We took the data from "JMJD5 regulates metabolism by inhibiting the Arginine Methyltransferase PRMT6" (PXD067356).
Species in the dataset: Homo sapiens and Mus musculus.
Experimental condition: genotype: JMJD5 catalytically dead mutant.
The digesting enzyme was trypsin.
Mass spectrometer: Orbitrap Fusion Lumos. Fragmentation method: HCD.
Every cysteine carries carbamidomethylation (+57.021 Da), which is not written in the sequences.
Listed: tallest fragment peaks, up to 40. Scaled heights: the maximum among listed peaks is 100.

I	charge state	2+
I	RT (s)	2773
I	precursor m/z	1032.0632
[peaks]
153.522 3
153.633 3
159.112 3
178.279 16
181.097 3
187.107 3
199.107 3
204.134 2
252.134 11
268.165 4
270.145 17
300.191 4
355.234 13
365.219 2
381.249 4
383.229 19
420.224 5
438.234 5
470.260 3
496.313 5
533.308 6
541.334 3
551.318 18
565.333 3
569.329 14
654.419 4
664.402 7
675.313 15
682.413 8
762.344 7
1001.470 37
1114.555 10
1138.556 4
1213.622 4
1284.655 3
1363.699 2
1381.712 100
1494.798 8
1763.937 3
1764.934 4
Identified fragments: a2 = 159.112, internal PT-18 = 181.097, b2 = 187.107, internal PT = 199.107, internal PTA-18 = 252.134, internal PAV = 268.165, internal PTA = 270.145, b3 = 300.191, internal IPAV = 381.249, internal LPTA = 383.229, a6 = 541.334, b6-18 = 551.318, b6 = 569.329, a7 = 654.419, b7-18 = 664.402, y6 = 675.313, b7 = 682.413, y7 = 762.344, y10 = 1001.470, y11 = 1114.555, y12 = 1213.622, y13 = 1284.655, y14-18 = 1363.699, y14 = 1381.712, y15 = 1494.798, y18 = 1763.937, y18 isotope = 1764.934
Sequence: SVLPTAIPAVLPAASPCSSPK
Conf.: 0.99
Close rivals: none
Mods: only the fixed ones
Mass error: -0.7 ppm
Bonds covered: 10 of 20
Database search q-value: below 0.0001
Protein match: Serine/threonine-protein kinase D3 (PRKD3, O94806)